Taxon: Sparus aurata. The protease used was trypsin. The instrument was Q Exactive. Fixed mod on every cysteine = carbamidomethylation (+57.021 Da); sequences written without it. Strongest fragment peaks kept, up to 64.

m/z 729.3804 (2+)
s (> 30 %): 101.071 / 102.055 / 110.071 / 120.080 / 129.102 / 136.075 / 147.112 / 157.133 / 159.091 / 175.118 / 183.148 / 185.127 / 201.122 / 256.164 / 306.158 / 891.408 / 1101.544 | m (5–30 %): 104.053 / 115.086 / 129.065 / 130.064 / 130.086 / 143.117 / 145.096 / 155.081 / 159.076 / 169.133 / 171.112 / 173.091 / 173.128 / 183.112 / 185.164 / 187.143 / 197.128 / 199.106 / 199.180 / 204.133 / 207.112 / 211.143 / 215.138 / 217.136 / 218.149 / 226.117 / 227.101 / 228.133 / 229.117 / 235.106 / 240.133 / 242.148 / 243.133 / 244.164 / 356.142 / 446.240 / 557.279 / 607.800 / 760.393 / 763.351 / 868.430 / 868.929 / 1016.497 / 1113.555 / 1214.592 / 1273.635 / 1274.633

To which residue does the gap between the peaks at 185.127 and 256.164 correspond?
Observed difference: 71.037. Matching residue: alanine (A). Residue mass: 71.037.

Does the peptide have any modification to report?
No modifications to list.

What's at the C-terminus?
Residue: arginine (R).

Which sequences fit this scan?
AIATPIQGVWDMR
Assignment confidence: 99%
Runners-up: n/a

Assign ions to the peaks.
ion	m/z
imm. Q	101.071
imm. M	104.053
a2	157.133
imm. W	159.091
y1	175.118
b2	185.127
b3	256.164
y2	306.158
y6	763.351
y7	891.408
y9	1101.544
y11	1273.635
y11 M+1	1274.633

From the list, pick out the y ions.
y1, y2, y6, y7, y9 and y11.

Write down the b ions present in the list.
b2 and b3.

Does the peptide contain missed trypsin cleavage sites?
None were missed.